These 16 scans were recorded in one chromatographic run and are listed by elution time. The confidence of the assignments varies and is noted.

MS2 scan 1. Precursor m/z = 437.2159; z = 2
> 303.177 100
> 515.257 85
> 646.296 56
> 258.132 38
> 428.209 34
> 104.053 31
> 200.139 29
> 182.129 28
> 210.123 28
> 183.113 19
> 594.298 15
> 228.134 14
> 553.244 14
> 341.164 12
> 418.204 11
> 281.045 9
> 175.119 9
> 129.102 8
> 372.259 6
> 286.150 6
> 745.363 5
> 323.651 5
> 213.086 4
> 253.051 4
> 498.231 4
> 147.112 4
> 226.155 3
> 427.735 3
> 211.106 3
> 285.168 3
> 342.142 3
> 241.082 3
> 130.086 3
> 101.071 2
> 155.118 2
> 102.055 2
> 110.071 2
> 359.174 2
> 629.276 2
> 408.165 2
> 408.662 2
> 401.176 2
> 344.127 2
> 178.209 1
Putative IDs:
1) QVMPDQR (prob. 99%)
Explained intensity: 81%
Fragment matches: 175.119 y1, 303.177 y2, 418.204 y3, 515.257 y4, 258.132 y4^2, 646.296 y5, 323.651 y5^2, 745.363 y6, 228.134 b2, 359.174 b3, 285.168 y2-18, 286.150 y2-17, 401.176 y3-17, 498.231 y4-17, 629.276 y5-17, 210.123 b2-18, 211.106 b2-17, 341.164 b3-18, 553.244 b5-18, 101.071 a1, 200.139 a2, 428.209 precursor-18^2, 213.086 int. PD, 344.127 int. MPD, 104.053 Imm-M

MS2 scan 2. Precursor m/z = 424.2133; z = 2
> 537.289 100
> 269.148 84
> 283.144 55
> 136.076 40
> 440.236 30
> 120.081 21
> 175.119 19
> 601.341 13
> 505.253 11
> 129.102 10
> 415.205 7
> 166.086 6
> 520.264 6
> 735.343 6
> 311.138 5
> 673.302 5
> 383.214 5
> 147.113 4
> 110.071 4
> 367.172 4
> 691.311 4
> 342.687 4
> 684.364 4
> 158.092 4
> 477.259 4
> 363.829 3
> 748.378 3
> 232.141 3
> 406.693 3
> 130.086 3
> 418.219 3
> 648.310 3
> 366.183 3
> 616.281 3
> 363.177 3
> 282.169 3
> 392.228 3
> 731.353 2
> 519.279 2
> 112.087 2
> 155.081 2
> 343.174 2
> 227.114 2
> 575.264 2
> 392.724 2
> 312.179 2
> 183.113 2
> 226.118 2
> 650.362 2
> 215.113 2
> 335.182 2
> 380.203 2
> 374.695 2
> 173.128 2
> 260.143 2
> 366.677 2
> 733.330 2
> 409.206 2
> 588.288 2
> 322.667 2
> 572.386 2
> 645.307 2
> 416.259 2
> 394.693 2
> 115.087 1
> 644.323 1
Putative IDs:
1) YFPGAHR (prob. 90%)
Explained intensity: 75%
Fragment matches: 175.119 y1, 312.179 y2, 383.214 y3, 440.236 y4, 537.289 y5, 269.148 y5^2, 684.364 y6, 342.687 y6^2, 311.138 b2, 673.302 b6, 158.092 y1-17, 366.183 y3-17, 520.264 y5-17, 283.144 a2, 380.203 a3, 415.205 precursor-18^2, 155.081 int. PG, 226.118 int. PGA, 363.177 int. PGAH, 110.071 Imm-H, 112.087 Imm-R-17, 120.081 Imm-F, 136.076 Imm-Y

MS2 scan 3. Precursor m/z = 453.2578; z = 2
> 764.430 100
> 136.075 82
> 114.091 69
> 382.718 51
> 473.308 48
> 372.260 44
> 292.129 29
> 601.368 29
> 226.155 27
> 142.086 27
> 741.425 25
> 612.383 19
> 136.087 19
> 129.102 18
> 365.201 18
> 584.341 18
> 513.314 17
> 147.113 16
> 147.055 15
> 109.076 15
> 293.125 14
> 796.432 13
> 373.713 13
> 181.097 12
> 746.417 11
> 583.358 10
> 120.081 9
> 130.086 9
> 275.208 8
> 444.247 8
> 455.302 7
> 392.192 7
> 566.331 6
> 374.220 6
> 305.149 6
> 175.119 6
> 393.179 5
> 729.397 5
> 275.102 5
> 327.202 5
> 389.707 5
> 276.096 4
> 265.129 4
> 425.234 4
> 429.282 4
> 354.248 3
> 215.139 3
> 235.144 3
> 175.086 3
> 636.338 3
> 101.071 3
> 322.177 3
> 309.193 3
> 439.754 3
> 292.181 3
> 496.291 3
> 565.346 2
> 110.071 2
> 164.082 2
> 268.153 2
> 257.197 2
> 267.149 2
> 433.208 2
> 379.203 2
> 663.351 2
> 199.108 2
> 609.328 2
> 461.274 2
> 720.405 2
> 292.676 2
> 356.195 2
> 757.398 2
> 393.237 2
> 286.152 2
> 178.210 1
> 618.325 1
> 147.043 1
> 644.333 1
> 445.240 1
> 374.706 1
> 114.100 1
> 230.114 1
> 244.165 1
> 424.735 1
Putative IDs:
1) [Acetyl]-VYQTPKK (prob. 85%)
Explained intensity: 70%
Fragment matches: 147.113 y1, 275.208 y2, 372.260 y3, 473.308 y4, 601.368 y5, 764.430 y6, 382.718 y6^2, 142.086 b1, 305.149 b2, 433.208 b3, 129.102 y1-18, 130.086 y1-17, 257.197 y2-18, 354.248 y3-18, 455.302 y4-18, 583.358 y5-18, 584.341 y5-17, 292.181 y5-18^2, 292.676 y5-17^2, 746.417 y6-18, 373.713 y6-18^2, 114.091 a1, 181.097 int. TP-18, 199.108 int. TP, 226.155 int. PK, 230.114 int. QT, 292.129 int. YQ, 309.193 int. TPK-18, 327.202 int. TPK, 393.179 int. YQT, 101.071 Imm-Q, 136.075 Imm-Y

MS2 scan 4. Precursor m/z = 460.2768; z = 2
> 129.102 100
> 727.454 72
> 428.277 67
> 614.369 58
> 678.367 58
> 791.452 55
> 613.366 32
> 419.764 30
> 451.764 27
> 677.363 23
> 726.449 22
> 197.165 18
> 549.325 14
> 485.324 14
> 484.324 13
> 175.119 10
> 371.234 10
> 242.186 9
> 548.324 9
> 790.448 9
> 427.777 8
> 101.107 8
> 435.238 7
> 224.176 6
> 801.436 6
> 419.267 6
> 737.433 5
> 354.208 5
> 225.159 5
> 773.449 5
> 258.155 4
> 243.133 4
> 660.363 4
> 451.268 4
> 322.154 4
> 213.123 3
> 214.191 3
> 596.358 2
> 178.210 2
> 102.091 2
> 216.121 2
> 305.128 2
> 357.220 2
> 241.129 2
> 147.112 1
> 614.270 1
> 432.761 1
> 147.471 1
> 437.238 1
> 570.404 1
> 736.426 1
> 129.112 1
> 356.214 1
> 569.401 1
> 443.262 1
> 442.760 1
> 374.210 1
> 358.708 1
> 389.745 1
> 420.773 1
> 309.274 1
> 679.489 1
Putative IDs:
1) KLELIM[Oxidation]R with an M+1 precursor (prob. 90%)
Explained intensity: 65%
Fragment matches: 175.119 y1, 322.154 y2, 435.238 y3, 548.324 y4, 677.363 y5, 790.448 y6, 242.186 b2, 258.155 y2-64, 305.128 y2-17, 484.324 y4-64, 613.366 y5-64, 726.449 y6-64, 224.176 b2-18, 225.159 b2-17, 101.107 a1, 214.191 a2, 427.777 precursor-64^2, 129.112 Imm-R, 428.277 precursor-64^2 M+1, 549.325 y4 M+1, 614.369 y5-64 M+1, 678.367 y5 M+1, 727.454 y6-64 M+1, 791.452 y6 M+1

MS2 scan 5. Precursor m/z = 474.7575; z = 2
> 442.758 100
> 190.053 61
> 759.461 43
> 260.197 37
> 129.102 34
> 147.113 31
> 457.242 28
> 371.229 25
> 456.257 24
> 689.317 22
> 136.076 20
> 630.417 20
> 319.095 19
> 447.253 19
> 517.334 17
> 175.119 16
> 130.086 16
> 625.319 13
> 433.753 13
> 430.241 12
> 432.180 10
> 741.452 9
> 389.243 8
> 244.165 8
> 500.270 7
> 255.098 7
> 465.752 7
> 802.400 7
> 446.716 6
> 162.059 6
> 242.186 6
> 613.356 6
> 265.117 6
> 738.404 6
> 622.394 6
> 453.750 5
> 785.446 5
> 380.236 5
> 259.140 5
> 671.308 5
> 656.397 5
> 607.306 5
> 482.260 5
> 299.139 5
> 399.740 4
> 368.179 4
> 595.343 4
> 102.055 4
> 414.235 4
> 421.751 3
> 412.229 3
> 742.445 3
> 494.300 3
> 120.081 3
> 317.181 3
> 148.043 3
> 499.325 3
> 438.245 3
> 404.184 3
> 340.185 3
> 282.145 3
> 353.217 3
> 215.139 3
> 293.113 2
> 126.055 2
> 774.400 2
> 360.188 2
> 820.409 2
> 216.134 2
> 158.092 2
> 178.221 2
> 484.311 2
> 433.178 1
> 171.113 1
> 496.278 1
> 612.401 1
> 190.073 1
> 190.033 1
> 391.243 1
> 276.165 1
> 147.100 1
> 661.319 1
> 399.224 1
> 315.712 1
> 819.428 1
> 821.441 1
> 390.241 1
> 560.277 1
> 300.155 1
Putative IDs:
1) [Acetyl]-M[Oxidation]ELKELK (prob. 90%)
Explained intensity: 66%
Fragment matches: 147.113 y1, 260.197 y2, 389.243 y3, 517.334 y4, 630.417 y5, 315.712 y5^2, 759.461 y6, 380.236 y6^2, 190.053 b1, 319.095 b2, 432.180 b3, 560.277 b4, 689.317 b5, 802.400 b6, 129.102 y1-18, 130.086 y1-17, 242.186 y2-18, 371.229 y3-18, 499.325 y4-18, 741.452 y6-18, 255.098 b2-64, 368.179 b3-64, 496.278 b4-64, 625.319 b5-64, 671.308 b5-18, 738.404 b6-64, 162.059 a1, 404.184 a3, 661.319 a5, 442.758 precursor-64^2, 465.752 precursor-18^2, 484.311 int. LKEL, 500.270 int. ELKE, 102.055 Imm-E

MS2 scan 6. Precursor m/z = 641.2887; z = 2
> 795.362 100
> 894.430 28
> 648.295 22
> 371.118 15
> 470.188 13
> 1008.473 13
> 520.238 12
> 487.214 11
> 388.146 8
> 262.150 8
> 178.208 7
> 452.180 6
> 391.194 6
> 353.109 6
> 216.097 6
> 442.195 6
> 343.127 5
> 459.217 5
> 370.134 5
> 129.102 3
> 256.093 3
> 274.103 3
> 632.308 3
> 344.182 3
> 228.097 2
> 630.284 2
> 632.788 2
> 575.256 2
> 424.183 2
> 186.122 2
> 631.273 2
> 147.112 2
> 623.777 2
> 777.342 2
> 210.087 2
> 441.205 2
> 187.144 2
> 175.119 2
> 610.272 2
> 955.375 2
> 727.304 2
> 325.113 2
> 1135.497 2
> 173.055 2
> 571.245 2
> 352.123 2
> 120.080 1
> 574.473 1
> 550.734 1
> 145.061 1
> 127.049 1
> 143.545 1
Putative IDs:
1) N[Deamidated]GTNVFQEESR (prob. 98%)
Explained intensity: 78%
Fragment matches: 175.119 y1, 262.150 y2, 391.194 y3, 520.238 y4, 648.295 y5, 795.362 y6, 894.430 y7, 1008.473 y8, 173.055 b2, 274.103 b3, 388.146 b4, 487.214 b5, 630.284 y5-18, 631.273 y5-17, 575.256 y10-17^2, 256.093 b3-18, 370.134 b4-18, 371.118 b4-17, 470.188 b5-17, 145.061 a2, 459.217 a5, 216.097 int. TN, 120.080 Imm-F

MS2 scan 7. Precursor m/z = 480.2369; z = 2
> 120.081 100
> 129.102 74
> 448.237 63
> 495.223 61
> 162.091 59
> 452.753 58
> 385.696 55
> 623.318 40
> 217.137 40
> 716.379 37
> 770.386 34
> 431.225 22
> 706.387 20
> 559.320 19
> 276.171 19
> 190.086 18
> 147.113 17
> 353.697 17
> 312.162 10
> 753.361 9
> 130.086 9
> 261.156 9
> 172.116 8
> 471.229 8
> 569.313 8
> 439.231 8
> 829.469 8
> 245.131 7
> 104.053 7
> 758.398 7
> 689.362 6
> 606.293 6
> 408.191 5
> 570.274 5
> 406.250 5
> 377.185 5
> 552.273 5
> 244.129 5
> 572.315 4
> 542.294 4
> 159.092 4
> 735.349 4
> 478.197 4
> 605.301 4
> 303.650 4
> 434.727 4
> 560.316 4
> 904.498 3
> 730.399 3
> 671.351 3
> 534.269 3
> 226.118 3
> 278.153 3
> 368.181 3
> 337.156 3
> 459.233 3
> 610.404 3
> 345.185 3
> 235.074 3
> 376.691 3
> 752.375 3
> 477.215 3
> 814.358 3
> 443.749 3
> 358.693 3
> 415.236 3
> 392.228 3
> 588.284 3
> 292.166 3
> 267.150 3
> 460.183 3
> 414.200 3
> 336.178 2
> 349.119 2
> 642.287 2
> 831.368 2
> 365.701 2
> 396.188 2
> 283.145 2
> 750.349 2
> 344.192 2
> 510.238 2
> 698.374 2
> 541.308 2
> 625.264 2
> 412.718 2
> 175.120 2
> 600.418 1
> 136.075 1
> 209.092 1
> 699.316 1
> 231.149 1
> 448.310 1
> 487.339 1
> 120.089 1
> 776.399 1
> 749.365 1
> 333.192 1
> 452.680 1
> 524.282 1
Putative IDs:
1) [Acetyl]-FFKSM[Oxidation]NK (prob. 90%)
Explained intensity: 69%
Fragment matches: 147.113 y1, 261.156 y2, 408.191 y3, 495.223 y4, 623.318 y5, 312.162 y5^2, 770.386 y6, 385.696 y6^2, 190.086 b1, 337.156 b2, 699.316 b5, 129.102 y1-18, 130.086 y1-17, 244.129 y2-17, 344.192 y3-64, 431.225 y4-64, 477.215 y4-18, 478.197 y4-17, 559.320 y5-64, 605.301 y5-18, 606.293 y5-17, 303.650 y5-17^2, 706.387 y6-64, 752.375 y6-18, 753.361 y6-17, 353.697 y6-64^2, 376.691 y6-18^2, 377.185 y6-17^2, 534.269 b4-18, 749.365 b6-64, 162.091 a1, 448.237 precursor-64^2, 471.229 precursor-18^2, 235.074 int. SM[Oxidation], 276.171 int. FK, 349.119 int. SM[Oxidation]N, 510.238 int. FKSM[Oxidation], 104.053 Imm-M, 120.081 Imm-F

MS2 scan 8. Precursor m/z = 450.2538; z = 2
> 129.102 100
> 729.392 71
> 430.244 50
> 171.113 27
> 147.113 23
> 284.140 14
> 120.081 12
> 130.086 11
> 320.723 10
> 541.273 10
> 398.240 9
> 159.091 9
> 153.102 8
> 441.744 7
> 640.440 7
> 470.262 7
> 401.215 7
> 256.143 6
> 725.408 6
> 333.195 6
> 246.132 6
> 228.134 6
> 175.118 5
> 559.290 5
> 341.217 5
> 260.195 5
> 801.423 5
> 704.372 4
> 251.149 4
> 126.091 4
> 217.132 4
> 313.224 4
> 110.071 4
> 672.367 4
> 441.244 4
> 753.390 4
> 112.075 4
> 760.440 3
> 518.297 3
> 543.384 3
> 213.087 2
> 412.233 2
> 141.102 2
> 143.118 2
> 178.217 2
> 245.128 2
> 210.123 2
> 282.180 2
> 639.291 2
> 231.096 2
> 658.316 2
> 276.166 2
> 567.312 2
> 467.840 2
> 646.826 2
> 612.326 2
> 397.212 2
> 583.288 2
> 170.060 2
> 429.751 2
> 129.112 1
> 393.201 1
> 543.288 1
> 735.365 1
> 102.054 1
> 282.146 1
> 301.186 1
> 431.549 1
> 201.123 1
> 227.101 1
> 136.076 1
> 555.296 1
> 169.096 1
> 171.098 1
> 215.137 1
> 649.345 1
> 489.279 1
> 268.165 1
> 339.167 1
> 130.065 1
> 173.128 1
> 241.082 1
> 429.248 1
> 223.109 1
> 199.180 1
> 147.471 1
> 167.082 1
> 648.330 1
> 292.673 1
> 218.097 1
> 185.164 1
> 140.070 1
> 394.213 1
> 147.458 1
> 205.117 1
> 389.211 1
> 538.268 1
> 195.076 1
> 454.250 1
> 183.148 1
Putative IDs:
1) [Acetyl]-KGLEPWK (prob. 90%)
Explained intensity: 67%
Fragment matches: 147.113 y1, 333.195 y2, 430.244 y3, 559.290 y4, 672.367 y5, 729.392 y6, 171.113 b1, 228.134 b2, 341.217 b3, 470.262 b4, 567.312 b5, 753.390 b6, 129.102 y1-18, 130.086 y1-17, 412.233 y3-18, 541.273 y4-18, 210.123 b2-18, 143.118 a1, 313.224 a3, 441.244 precursor-18^2, 441.744 precursor-17^2, 227.101 int. EP, 256.143 int. PW-28, 284.140 int. PW, 102.054 Imm-E, 159.091 Imm-W

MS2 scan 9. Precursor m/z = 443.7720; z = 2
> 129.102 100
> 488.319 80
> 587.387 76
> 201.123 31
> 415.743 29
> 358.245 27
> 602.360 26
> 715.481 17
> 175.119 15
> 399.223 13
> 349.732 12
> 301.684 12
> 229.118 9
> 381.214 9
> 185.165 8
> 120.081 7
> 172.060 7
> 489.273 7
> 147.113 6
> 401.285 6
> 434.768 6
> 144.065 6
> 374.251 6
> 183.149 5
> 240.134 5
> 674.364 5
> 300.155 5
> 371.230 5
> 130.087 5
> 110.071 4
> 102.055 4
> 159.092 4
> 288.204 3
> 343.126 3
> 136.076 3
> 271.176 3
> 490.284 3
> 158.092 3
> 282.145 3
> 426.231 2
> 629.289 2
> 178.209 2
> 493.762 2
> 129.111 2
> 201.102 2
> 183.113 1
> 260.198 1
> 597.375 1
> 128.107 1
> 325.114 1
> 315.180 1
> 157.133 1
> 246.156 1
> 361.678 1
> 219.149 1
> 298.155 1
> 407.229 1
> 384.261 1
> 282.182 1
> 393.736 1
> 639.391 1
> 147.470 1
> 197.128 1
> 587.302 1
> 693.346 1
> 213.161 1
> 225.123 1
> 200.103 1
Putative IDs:
1) [Acetyl]-EKVSLLR (prob. 90%)
Explained intensity: 54%
Fragment matches: 175.119 y1, 288.204 y2, 401.285 y3, 488.319 y4, 587.387 y5, 715.481 y6, 358.245 y6^2, 172.060 b1, 300.155 b2, 399.223 b3, 158.092 y1-17, 271.176 y2-17, 384.261 y3-17, 349.732 y6-17^2, 282.145 b2-18, 381.214 b3-18, 144.065 a1, 371.230 a3, 434.768 precursor-18^2, 183.113 int. SL-18, 201.123 int. SL, 102.055 Imm-E

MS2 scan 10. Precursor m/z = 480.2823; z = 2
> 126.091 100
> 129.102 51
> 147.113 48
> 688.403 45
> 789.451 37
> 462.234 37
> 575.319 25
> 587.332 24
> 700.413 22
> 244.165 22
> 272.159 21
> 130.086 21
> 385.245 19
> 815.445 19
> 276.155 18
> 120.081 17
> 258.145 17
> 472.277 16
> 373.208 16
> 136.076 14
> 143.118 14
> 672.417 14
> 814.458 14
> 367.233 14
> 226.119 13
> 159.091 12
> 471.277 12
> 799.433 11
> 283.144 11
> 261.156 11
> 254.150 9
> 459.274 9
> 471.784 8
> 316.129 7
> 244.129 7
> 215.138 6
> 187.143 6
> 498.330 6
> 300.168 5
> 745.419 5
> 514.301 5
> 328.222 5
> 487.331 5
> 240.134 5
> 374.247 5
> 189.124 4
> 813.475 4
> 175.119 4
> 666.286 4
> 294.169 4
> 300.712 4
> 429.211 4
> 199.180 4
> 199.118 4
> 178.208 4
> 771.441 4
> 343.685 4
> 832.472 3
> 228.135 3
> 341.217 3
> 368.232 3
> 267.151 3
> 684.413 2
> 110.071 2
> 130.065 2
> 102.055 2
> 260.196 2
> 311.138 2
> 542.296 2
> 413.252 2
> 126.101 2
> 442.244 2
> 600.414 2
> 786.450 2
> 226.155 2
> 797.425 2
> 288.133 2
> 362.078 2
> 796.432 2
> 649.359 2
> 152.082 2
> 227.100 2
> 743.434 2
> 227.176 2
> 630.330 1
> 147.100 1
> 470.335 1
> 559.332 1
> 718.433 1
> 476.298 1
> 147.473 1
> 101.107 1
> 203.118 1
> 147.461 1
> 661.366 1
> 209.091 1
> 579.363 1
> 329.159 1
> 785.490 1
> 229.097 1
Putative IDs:
1) [Acetyl]-KTLLWEK (prob. 90%)
Explained intensity: 52%
Fragment matches: 147.113 y1, 276.155 y2, 462.234 y3, 575.319 y4, 688.403 y5, 789.451 y6, 272.159 b2, 385.245 b3, 498.330 b4, 684.413 b5, 129.102 y1-18, 130.086 y1-17, 258.145 y2-18, 771.441 y6-18, 254.150 b2-18, 367.233 b3-18, 796.432 b6-17, 143.118 a1, 244.165 a2, 470.335 a4, 471.277 precursor-18^2, 187.143 int. TL-28, 199.180 int. LL-28, 215.138 int. TL, 227.176 int. LL, 288.133 int. WE-28, 300.168 int. LW, 316.129 int. WE, 328.222 int. TLL, 413.252 int. LLW, 429.211 int. LWE, 514.301 int. TLLW, 542.296 int. LLWE, 101.107 Imm-K, 102.055 Imm-E, 159.091 Imm-W

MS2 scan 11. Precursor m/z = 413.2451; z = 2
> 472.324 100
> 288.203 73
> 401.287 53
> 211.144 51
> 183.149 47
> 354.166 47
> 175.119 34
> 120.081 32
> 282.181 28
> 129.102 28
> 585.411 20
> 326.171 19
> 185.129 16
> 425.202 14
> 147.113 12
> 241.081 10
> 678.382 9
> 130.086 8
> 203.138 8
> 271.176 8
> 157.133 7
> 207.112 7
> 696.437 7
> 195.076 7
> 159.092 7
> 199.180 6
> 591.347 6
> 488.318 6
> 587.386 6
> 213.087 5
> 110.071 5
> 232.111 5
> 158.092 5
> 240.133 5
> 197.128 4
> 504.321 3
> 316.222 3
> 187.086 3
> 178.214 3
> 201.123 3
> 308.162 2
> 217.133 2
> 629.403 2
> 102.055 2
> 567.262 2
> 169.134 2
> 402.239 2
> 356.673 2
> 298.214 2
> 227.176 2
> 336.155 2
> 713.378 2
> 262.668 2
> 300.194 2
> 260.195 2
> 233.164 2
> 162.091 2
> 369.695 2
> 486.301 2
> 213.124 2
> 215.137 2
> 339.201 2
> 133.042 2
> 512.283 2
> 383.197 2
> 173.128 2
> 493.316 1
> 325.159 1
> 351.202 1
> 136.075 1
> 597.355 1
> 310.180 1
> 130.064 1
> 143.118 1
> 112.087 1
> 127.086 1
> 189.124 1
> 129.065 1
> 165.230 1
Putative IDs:
1) EE[Dehydrated]IALLR (prob. 35%)
2) EE[Dehydrated]LALLR (prob. 35%)
3) E[Dehydrated]EIALLR (prob. 20%)
Fragment matches for the first candidate: 175.119 y1, 288.203 y2, 401.287 y3, 472.324 y4, 585.411 y5, 696.437 y6, 241.081 b2, 354.166 b3, 425.202 b4, 158.092 y1-17, 271.176 y2-17, 336.155 b3-18, 102.055 a1, 213.087 a2, 326.171 a3, 157.133 int. IA-28, 185.129 int. IA, 199.180 int. LL-28, 227.176 int. LL, 298.214 int. IAL, 112.087 Imm-R-17

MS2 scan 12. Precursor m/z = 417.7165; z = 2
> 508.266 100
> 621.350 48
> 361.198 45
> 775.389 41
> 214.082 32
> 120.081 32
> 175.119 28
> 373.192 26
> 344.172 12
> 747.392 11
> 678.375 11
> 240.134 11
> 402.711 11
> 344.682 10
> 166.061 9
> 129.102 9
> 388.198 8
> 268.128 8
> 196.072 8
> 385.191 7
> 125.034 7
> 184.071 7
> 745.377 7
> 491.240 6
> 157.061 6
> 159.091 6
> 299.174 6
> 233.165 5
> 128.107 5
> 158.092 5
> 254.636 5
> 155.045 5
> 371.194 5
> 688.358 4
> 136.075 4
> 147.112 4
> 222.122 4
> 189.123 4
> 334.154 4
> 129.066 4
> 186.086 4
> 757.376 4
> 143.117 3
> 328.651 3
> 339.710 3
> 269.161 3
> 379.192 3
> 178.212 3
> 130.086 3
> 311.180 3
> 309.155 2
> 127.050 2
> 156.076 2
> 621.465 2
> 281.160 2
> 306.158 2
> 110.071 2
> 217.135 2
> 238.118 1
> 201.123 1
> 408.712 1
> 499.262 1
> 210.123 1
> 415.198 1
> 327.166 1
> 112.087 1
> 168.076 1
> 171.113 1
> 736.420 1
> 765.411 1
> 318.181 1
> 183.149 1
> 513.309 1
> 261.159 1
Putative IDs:
1) SS[Dehydrated]GLFWR (prob. 45%)
2) S[Dehydrated]SGLFWR (prob. 45%)
Too few site-determining ions to place the modification firmly.
Fragment matches for the first candidate: 175.119 y1, 361.198 y2, 508.266 y3, 621.350 y4, 311.180 y4^2, 678.375 y5, 747.392 y6, 157.061 b2, 214.082 b3, 327.166 b4, 158.092 y1-17, 344.172 y2-17, 491.240 y3-17, 196.072 b3-18, 309.155 b4-18, 129.066 a2, 186.086 a3, 408.712 precursor-18^2, 127.050 int. S[Dehydrated]G, 143.117 int. GL-28, 171.113 int. GL, 222.122 int. S[Dehydrated]GL-18, 233.165 int. LF-28, 240.134 int. S[Dehydrated]GL, 261.159 int. LF, 306.158 int. FW-28, 318.181 int. GLF, 334.154 int. FW, 112.087 Imm-R-17, 120.081 Imm-F, 159.091 Imm-W

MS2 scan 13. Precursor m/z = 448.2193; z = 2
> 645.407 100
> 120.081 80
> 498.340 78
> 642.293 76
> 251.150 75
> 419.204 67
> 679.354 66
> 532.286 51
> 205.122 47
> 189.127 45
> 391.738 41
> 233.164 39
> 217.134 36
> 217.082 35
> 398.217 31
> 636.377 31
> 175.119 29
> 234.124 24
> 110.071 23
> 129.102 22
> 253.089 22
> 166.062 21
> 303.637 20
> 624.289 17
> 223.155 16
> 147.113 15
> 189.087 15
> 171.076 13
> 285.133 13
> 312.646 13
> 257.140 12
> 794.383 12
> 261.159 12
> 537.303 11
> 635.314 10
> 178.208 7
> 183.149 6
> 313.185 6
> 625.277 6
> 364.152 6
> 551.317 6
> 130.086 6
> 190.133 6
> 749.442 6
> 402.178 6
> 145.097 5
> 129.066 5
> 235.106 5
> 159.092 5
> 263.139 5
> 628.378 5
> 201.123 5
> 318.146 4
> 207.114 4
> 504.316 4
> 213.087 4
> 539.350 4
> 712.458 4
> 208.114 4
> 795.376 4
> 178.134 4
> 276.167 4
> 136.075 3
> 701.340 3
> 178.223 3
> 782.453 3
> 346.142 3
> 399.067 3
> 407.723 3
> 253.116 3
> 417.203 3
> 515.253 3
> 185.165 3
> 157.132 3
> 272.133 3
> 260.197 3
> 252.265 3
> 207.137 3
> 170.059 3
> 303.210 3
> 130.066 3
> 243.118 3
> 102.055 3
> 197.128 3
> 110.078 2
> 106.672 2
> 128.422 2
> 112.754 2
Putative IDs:
1) TDFLFD[Dehydrated]R (prob. 90%)
Explained intensity: 26%
Fragment matches: 175.119 y1, 272.133 y2, 419.204 y3, 532.286 y4, 679.354 y5, 794.383 y6, 217.082 b2, 364.152 b3, 402.178 y3-17, 346.142 b3-18, 189.087 a2, 120.081 Imm-F

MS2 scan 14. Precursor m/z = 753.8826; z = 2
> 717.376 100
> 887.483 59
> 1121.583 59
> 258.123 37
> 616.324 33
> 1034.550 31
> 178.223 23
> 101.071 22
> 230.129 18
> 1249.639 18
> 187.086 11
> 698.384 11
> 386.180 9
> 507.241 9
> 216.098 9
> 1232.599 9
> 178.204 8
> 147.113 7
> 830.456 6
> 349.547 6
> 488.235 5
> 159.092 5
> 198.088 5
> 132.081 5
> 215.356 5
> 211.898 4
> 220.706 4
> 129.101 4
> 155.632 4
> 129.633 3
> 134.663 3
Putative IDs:
1) AWQSFGLPLGSSEK (prob. 99%)
Explained intensity: 81%
Fragment matches: 147.113 y1, 507.241 y5, 717.376 y7, 830.456 y8, 887.483 y9, 1034.550 y10, 1121.583 y11, 1249.639 y12, 258.123 b2, 386.180 b3, 129.101 y1-18, 616.324 y12-18^2, 230.129 a2, 198.088 int. QS-18, 216.098 int. QS, 101.071 Imm-Q, 159.092 Imm-W

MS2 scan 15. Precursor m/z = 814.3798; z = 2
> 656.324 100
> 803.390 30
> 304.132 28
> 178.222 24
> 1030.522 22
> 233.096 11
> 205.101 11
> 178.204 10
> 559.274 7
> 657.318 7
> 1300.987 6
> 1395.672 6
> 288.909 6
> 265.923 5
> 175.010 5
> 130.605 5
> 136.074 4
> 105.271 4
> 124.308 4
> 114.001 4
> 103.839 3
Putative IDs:
1) TMAMYNLFPPDAEK (prob. 90%)
Explained intensity: 73%
Fragment matches: 559.274 y5, 656.324 y6, 803.390 y7, 1030.522 y9, 1395.672 y12, 233.096 b2, 304.132 b3, 205.101 a2, 136.074 Imm-Y

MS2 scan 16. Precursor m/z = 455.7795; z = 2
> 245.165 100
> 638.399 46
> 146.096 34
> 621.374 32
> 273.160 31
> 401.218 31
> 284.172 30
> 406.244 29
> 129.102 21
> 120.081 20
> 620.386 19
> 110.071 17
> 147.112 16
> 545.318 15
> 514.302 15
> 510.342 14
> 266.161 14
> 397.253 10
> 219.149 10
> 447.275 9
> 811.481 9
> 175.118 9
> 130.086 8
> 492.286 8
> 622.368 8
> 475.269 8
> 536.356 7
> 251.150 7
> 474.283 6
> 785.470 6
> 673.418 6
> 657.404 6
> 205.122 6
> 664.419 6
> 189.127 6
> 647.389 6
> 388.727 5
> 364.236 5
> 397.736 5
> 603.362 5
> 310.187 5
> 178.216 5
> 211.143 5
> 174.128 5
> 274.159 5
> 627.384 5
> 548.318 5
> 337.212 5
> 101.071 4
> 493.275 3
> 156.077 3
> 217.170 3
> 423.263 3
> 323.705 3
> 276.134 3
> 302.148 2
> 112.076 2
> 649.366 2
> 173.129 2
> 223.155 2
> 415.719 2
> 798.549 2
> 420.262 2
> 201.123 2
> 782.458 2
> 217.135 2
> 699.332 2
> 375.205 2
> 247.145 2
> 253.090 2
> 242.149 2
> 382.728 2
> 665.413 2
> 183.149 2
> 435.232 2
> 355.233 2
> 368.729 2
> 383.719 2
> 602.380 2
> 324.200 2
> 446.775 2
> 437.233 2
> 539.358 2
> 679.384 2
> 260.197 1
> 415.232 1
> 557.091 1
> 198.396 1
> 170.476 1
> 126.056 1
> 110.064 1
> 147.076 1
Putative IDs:
1) [Delta:H(2)C(2)]-VFQLLHK (prob. 35%)
2) [Delta:H(2)C(2)]-VFQLIHK (prob. 35%)
I/L variants: identical fragment masses.
Fragment matches for the first candidate: 147.112 y1, 284.172 y2, 397.253 y3, 510.342 y4, 638.399 y5, 785.470 y6, 273.160 b2, 401.218 b3, 514.302 b4, 627.384 b5, 382.728 b6^2, 129.102 y1-18, 130.086 y1-17, 266.161 y2-18, 621.374 y5-17, 245.165 a2, 446.775 precursor-18^2, 447.275 precursor-17^2, 223.155 int. LH-28, 242.149 int. QL, 251.150 int. LH, 276.134 int. FQ, 355.233 int. QLL, 364.236 int. LLH, 101.071 Imm-Q, 110.071 Imm-H, 120.081 Imm-F

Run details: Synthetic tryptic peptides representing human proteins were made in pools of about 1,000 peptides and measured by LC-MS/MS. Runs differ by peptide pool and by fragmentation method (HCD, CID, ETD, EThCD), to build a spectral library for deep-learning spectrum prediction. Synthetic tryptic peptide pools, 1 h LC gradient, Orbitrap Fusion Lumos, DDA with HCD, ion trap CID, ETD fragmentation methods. Recorded for this sample: run type: standard; material: synthetic tryptic peptide pool. Fragment ions were generated by HCD. Origin: chemical peptide synthesis.